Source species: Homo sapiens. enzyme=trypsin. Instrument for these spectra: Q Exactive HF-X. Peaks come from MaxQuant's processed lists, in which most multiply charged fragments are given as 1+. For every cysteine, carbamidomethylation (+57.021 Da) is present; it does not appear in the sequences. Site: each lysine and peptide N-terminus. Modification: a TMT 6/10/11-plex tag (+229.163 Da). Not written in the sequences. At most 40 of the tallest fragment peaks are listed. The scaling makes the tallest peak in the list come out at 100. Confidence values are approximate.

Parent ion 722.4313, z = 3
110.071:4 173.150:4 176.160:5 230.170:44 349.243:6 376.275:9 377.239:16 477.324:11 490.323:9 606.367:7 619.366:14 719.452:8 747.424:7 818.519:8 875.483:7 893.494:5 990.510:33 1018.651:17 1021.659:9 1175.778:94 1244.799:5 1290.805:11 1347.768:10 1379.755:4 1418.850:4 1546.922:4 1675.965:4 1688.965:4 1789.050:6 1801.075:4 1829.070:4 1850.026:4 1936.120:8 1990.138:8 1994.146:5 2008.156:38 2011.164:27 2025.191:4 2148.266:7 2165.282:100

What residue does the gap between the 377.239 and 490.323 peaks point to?
gap=113.084; residue=leucine or isoleucine (L/I); residue mass=113.084

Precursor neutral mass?
Computed: 2164.272 Da. Method: (m/z − 1.00728) × 3.

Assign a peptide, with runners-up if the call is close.
FLEQQN[Deamidated]KVLETK
Estimated confidence: 0.99
Could also be: none in contention

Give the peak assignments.
| m/z | ion |
|---|---|
| 376.28 | y1 |
| 477.32 | y2 |
| 606.37 | y3 |
| 719.45 | y4 |
| 818.52 | y5 |
| 1175.78 | y6 |
| 1290.81 | y7 |
| 1546.92 | y9 |
| 1675.97 | y10 |
| 1789.05 | y11 |
| 377.24 | b1 |
| 490.32 | b2 |
| 619.37 | b3 |
| 747.42 | b4 |
| 875.48 | b5 |
| 990.51 | b6 |
| 1347.77 | b7 |
| 1688.97 | b10 |
| 349.24 | a1 |
| 2165.28 | p |
| 230.17 | tag ion |

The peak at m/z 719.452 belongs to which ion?
mz=719.452; ion=y4; description=the last 4 residues (LETK), charge 1+

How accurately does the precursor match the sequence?
The calculated value is m/z 722.4310, and the resulting error is +0.4 ppm.

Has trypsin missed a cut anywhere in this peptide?
1 missed: after K7.

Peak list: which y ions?
y1, y2, y3, y4, y5, y6, y7, y9, y10 and y11.